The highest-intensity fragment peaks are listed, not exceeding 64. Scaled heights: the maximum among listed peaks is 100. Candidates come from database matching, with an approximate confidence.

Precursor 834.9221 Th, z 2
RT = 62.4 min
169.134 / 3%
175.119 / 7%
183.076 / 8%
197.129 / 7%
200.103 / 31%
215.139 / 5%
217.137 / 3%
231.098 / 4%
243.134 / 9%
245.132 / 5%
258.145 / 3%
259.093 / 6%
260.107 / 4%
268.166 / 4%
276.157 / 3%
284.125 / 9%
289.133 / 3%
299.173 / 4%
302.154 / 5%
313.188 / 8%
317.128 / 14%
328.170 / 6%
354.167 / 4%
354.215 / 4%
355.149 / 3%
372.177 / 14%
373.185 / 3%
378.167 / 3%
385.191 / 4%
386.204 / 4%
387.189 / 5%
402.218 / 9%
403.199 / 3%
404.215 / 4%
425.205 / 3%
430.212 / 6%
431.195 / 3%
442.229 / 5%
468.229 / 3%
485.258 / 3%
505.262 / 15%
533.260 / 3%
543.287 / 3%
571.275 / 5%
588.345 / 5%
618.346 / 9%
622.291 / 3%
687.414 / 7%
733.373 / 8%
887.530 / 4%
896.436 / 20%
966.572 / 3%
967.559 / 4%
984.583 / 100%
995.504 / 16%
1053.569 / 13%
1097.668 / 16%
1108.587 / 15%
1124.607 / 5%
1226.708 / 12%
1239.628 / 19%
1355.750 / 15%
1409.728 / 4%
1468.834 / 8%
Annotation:
* 276.157 = y2
* 404.215 = y3
* 505.262 = y4
* 618.346 = y5
* 733.373 = y6
* 896.436 = y7
* 995.504 = y8
* 1108.587 = y9
* 1239.628 = y10
* 1409.728 = y12
* 260.107 = b3
* 317.128 = b4
* 430.212 = b5
* 258.145 = y2-H2O
* 386.204 = y3-H2O
* 387.189 = y3-NH3
* 289.133 = a4
* 402.218 = a5
* 302.154 = int. MGI
* 378.167 = int. VYD
Candidate peptides: {"GAMGIMLVYDITQEK": "very high"}
Mods: none
Formula: C73H121N17O23S2
Observed mass: 1667.830 Da
Order taken from the database: G1-M3, E14-K15

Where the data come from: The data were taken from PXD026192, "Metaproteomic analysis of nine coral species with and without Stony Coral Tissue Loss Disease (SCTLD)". Recorded for this sample: organism: Dichocoenia stokesii; material: coral nubbin (tissue with skeleton). Peptides were produced with trypsin as the protease. These spectra were measured on Orbitrap Fusion Lumos.